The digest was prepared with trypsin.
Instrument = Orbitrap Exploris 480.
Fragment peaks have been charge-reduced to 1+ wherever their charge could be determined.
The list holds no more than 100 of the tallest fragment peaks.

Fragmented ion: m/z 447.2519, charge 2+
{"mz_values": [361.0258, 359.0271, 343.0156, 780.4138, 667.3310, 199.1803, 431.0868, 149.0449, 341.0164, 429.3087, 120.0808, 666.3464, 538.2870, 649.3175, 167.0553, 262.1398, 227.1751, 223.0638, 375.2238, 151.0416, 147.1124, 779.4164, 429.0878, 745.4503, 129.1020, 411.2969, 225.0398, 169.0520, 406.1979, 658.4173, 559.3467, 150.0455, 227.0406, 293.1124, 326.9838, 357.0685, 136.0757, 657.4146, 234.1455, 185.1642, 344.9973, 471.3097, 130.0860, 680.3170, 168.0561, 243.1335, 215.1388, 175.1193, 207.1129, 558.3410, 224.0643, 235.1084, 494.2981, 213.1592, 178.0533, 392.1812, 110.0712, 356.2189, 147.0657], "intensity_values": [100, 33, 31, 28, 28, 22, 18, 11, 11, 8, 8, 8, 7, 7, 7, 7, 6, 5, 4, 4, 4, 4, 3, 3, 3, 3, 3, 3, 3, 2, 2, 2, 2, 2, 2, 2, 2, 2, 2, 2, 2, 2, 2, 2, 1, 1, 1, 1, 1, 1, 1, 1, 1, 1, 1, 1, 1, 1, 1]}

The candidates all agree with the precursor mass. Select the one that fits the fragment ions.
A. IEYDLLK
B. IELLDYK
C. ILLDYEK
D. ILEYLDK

Answer D: ILEYLDK. b and y ions matched: 4 for A, 5 for B, 4 for C and 8 for D.

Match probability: 0.99
Ion assignments:
| m/z | ion |
|---|---|
| 147.11 | y1 |
| 262.14 | y2 |
| 375.22 | y3 |
| 538.29 | y4 |
| 667.33 | y5 |
| 780.41 | y6 |
| 227.18 | b2 |
| 356.22 | b3 |
| 129.10 | y1-H2O |
| 130.09 | y1-NH3 |
| 649.32 | y5-H2O |
| 199.18 | a2 |
| 392.18 | YLD internal |
| 406.20 | LEY internal |
| 136.08 | immonium Y |